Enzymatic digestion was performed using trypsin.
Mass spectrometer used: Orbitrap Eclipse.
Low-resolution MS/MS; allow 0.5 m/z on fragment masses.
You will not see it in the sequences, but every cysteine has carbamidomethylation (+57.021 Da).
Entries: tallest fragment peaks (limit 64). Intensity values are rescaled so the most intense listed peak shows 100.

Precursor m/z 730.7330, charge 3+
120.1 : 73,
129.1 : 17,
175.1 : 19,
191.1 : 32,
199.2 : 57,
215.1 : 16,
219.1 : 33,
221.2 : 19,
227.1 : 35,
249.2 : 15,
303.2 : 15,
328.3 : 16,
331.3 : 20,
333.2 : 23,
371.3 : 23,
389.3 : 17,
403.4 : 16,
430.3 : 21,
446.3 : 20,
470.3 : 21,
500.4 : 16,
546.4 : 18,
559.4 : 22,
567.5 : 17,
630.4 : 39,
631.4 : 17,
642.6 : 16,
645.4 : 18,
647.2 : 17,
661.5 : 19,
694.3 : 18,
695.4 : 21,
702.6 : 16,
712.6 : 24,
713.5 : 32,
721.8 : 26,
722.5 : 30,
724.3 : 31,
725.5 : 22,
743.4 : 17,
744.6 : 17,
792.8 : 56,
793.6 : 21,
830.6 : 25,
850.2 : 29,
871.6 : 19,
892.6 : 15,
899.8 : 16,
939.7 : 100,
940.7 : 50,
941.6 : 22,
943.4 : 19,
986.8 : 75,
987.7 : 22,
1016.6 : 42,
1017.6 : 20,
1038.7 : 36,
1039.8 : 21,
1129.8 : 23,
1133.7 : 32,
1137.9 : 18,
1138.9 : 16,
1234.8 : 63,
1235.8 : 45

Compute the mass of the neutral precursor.
The m/z less the proton mass (1.00728), all multiplied by 3, is 2189.177 Da.

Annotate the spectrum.
ion	m/z
F immonium	120.1
y1	175.1
a2	191.1
b2	219.1
y6^2+	371.3
y3	403.4
y8^2+	470.3
y14^2+	792.8
b16^2+	830.6
y15^2+	850.2
y16^2+	899.8
y8	939.7
y8 iso1	940.7
y17^2+	943.4
y18^2+	986.8
y9	1038.7
y9 iso1	1039.8
y10	1137.9
y10 iso1	1138.9

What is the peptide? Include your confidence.
FASSVDPTTFVVPTPLKLDR (99%)

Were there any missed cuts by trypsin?
The peptide has 1, after K17.

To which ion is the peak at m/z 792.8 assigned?
For m/z 792.8, the assignment is y14^2+: the last 14 residues (PTTFVVPTPLKLDR), charge 2+.

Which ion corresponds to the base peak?
m/z: 939.7 | Ion: y8 | Description: the last 8 residues (PTPLKLDR), charge 1+